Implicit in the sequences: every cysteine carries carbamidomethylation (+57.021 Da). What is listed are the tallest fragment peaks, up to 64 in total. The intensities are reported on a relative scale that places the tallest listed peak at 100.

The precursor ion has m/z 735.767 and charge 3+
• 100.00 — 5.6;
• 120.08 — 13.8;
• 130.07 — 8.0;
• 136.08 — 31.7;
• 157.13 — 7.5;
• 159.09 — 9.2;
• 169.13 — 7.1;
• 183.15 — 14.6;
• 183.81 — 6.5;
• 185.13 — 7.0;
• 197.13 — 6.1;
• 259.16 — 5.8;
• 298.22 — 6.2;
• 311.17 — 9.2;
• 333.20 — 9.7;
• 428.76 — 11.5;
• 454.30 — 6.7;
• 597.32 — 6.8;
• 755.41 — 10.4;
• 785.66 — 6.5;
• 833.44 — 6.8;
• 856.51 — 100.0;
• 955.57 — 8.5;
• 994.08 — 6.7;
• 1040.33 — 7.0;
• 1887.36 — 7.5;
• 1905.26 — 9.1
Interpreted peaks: 856.51 [y_8]; 428.76 [y_8++]; 955.57 [y_9 +V]; 185.13 [b_2 +AL]; 298.22 [b_3 +I]; 454.30 [b_5 +GV]; 157.13 [a_2]; 169.13 [internal PV-CO]; 197.13 [internal PV]; 311.17 [internal NPV]; 597.32 [internal PIASEV]
Peptide candidates:
1. ALIGVVSNPVNSVVPIASEVLK, tentative, 60%
Observed mass: 2204.279 Da

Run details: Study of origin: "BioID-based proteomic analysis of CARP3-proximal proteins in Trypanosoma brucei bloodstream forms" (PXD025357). The sample derives from Trypanosoma brucei. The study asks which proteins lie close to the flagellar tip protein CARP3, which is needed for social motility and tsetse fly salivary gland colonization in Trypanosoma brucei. The sample: material: cells; time: bloodstream form. Protease for the digest: trypsin. The mass spectrometer used for acquisition was Q Exactive. Where isotope peaks gave a fragment's charge, it was converted to its singly charged m/z.